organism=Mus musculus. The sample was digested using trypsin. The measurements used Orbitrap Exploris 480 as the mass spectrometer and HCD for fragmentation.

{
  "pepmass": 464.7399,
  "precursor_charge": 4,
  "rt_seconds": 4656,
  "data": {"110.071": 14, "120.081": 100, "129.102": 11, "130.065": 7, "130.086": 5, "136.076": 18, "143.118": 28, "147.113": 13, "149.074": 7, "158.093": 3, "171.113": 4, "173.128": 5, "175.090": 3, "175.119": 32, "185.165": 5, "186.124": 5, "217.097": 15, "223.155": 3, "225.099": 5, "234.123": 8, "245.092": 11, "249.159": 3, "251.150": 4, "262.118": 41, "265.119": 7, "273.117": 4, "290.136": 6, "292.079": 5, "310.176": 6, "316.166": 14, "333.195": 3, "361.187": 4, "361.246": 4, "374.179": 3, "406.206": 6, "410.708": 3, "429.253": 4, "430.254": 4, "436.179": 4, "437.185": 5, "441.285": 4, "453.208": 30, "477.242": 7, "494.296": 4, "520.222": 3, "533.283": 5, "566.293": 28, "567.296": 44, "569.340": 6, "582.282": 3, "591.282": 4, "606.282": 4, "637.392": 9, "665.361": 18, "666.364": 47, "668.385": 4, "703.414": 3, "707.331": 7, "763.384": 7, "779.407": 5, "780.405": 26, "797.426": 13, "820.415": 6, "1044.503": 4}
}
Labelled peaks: y1+ +R at 175.119; y4+ +SGS at 406.206; y5+ +A at 477.242; y6+ +E at 606.282; y7+ +T at 707.331; y8+ +L at 820.415; y8++ at 410.708; y10+ +SH at 1044.503; y11++ +H at 591.282; b2+ +GL at 171.113; y1-NH3+ at 158.093; y11-H2O++ at 582.282; b10-H2O++ at 566.293; a2+ at 143.118; imm. H at 110.071; imm. Y at 136.076
Ranking:
1) GLEYVIHSHLTEASGSR: highly likely
Formula: C80H126N24O27; Mass error: +4.3 ppm; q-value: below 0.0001; Protein: Collagen alpha-3(VI) chain (Col6a3, E9PWQ3); Position in protein: 120-136; Taxon: Mus musculus
Apparently also in the isolation window: FNVLYDR (2+), giving b2+ at 262.118; b3+ at 361.187; y3+ at 453.208; y5+ at 665.361; y6+ at 779.407